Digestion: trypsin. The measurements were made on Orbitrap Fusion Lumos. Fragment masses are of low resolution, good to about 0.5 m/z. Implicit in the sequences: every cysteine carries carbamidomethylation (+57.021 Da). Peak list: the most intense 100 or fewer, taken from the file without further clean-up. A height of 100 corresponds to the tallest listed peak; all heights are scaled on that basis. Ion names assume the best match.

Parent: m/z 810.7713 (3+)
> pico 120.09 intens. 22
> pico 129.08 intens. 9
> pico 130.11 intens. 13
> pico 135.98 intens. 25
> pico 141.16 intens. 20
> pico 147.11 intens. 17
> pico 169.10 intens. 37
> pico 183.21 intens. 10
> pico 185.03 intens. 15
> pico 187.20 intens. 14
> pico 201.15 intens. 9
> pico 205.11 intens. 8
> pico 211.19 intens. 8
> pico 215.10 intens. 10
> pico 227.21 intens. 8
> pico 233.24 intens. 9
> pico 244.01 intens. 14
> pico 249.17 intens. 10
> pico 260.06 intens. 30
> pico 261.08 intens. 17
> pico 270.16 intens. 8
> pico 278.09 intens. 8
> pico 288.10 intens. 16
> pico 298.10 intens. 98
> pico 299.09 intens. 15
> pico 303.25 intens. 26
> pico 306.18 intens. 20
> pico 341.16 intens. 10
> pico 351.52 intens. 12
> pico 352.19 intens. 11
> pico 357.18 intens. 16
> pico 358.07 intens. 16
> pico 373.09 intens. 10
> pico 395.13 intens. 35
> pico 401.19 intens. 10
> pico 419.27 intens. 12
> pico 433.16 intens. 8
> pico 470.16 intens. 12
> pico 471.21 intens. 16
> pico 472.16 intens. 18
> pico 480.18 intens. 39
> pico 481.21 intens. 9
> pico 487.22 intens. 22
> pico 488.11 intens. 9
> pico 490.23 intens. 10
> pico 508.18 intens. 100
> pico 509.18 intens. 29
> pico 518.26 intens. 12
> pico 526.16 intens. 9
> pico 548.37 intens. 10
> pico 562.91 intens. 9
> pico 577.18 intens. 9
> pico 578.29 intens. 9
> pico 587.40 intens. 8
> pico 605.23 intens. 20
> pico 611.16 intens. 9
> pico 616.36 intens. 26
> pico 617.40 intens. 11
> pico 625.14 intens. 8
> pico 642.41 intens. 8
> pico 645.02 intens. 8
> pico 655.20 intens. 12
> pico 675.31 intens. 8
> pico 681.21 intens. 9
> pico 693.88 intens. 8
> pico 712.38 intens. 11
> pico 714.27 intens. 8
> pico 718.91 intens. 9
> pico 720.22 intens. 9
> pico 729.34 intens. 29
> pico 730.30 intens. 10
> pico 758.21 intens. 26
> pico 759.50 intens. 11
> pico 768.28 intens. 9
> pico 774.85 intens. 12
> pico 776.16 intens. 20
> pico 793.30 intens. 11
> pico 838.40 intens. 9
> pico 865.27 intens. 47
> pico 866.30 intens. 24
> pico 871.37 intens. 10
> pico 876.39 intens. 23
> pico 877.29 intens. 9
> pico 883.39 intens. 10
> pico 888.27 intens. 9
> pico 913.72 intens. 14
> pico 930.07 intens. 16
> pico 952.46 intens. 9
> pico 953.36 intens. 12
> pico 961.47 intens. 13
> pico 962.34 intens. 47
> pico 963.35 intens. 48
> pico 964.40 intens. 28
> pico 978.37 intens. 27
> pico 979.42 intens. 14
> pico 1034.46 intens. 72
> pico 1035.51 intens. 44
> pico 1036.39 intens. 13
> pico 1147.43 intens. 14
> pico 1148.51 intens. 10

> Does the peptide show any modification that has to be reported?
Yes, it carries oxidation on M11.

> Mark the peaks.
y1 (147.11) | y2 (260.06) | y3 (373.09) | y3^2 (187.20) | y4 (487.22) | y5 (616.36) | y6 (729.34) | y7 (876.39) | y9 (1034.46) | y17^2 (962.34) | b2 (169.10) | b3 (298.10) | b4 (395.13) | b5 (508.18) | b6 (605.23) | b8^2 (433.16) | b9 (978.37) | b12^2 (642.41) | y4-NH3 (470.16) | y6-NH3 (712.38) | a5 (480.18) | b8 or y15^2 (865.27) | y8 or b18-H2O^2 (963.35) | Imm-F (120.09) | Imm-Y (135.98) | y4 iso1 (488.11) | b5 iso1 (509.18) | y5 iso1 (617.40) | y6 iso1 (730.30) | y7 iso1 (877.29) | b9 iso1 (979.42)

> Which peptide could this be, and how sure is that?
  PAEPLPPYIGM(+15.99)TLASFLENILK (firm, 99%)

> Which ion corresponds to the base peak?
The m/z 508.18 peak is b5, meaning the first 5 residues (PAEPL), charge 1+.

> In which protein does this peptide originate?
Uncharacterized protein (SPN3US_0037, G5DED0), residues 7 to 28.

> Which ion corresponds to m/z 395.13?
The ion observed at m/z 395.13 is b4. It represents the first 4 residues (PAEP), charge 1+.

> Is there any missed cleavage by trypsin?
Missed sites: 0.